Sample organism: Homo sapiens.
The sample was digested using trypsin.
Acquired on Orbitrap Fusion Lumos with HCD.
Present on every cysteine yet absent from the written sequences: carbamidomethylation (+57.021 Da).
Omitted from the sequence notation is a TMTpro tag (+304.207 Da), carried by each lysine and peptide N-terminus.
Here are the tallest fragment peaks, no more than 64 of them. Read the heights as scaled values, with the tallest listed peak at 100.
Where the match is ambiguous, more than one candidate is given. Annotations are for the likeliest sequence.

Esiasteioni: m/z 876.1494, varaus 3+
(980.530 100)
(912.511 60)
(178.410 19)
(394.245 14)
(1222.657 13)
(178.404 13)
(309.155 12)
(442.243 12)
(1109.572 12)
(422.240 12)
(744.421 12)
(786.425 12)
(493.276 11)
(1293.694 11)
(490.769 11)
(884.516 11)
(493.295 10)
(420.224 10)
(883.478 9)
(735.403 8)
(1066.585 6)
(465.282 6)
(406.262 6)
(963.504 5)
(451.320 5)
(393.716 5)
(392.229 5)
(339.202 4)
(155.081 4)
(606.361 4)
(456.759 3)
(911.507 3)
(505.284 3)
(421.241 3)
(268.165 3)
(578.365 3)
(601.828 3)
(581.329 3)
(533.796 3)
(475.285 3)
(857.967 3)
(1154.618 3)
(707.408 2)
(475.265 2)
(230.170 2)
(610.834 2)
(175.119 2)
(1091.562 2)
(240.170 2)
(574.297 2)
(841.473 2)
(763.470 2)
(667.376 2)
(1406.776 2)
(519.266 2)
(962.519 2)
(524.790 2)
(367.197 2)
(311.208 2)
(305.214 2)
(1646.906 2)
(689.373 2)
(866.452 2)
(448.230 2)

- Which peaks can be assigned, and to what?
  y1 175.119; y3 448.230; y4 519.266; y6 689.373; y7 786.425; y7²⁺ 393.716; y8 883.478; y8²⁺ 442.243; y9 980.530; y9²⁺ 490.769; y10 1109.572; y11 1222.657; y12 1293.694; y13 1406.776; y17²⁺ 857.967; b1 406.262; b2 493.295; b5 744.421; b6 841.473; b7 912.511; b9 1066.585; b15 1646.906; y8-NH3 866.452; y9-H2O 962.519; y9-NH3 963.504; y10-H2O 1091.562; b2-H2O 475.285; a7 884.516; int(PG) 155.081; int(PGL) 268.165; int(PGPG) 309.155; int(PGLA) 339.202; int(PPGPA) 420.224; int(PGPGL) 422.240; int(PGPGLA) 493.276; int(PGLALE) 581.329; cleaved tag 305.214

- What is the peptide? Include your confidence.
  TSPPGPAPGPGLALEPPPGLASWR (prob. 0.99)

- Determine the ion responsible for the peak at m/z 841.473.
  The annotation at m/z 841.473 is b6, which stands for the first 6 residues (TSPPGP), charge 1+.